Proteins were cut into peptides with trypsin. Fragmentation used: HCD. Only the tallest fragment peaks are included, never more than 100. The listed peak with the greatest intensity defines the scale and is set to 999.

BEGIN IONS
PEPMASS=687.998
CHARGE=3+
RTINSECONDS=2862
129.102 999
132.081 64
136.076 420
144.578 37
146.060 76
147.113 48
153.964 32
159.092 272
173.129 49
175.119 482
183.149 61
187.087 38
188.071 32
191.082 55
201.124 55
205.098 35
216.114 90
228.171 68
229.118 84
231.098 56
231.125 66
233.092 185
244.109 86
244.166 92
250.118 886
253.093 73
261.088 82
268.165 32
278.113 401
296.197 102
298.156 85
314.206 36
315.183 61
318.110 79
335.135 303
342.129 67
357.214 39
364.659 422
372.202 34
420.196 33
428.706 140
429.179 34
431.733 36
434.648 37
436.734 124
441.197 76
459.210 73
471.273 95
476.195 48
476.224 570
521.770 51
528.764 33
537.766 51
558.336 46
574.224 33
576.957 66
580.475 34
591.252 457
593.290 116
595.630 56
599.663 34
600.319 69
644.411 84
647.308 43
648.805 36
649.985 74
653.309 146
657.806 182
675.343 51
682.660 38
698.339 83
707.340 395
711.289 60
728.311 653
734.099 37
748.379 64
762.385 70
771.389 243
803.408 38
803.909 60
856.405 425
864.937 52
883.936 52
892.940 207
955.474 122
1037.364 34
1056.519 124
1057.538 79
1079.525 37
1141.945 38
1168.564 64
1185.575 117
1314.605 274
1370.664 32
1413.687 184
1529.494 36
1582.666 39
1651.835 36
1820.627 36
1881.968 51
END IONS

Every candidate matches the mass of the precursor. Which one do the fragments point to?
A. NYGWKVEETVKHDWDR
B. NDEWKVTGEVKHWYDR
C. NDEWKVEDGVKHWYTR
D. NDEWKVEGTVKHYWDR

Option A: NYGWKVEETVKHDWDR.

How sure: 99%
Fragment ions:
m/z 175.119: y(1)
m/z 476.224: y(3)
m/z 591.252: y(4)
m/z 728.311: y(5)
m/z 364.659: y(5)²⁺
m/z 856.405: y(6)
m/z 428.706: y(6)²⁺
m/z 955.474: y(7)
m/z 1056.519: y(8)
m/z 528.764: y(8)²⁺
m/z 593.290: y(9)²⁺
m/z 1314.605: y(10)
m/z 657.806: y(10)²⁺
m/z 1413.687: y(11)
m/z 707.340: y(11)²⁺
m/z 771.389: y(12)²⁺
m/z 892.940: y(14)²⁺
m/z 595.630: y(14)³⁺
m/z 649.985: y(15)³⁺
m/z 278.113: b(2)
m/z 335.135: b(3)
m/z 748.379: b(6)
m/z 574.224: y(4)-NH3
m/z 711.289: y(5)-NH3
m/z 420.196: y(6)-NH3²⁺
m/z 648.805: y(10)-H2O²⁺
m/z 698.339: y(11)-H2O²⁺
m/z 762.385: y(12)-H2O²⁺
m/z 883.936: y(14)-H2O²⁺
m/z 261.088: b(2)-NH3
m/z 318.110: b(3)-NH3
m/z 250.118: a(2)
m/z 173.129: int(TV-CO)
m/z 201.124: int(TV)
m/z 216.114: int(GW-CO)
m/z 228.171: int(KV)
m/z 229.118: int(VE)
m/z 231.098: int(ET)
m/z 244.109: int(GW)
m/z 253.093: int(HD)
m/z 315.183: int(WK)
m/z 357.214: int(KVE)
m/z 372.202: int(GWK)
m/z 459.210: int(VEET)
m/z 471.273: int(GWKV)
m/z 136.076: Y immonium
m/z 159.092: W immonium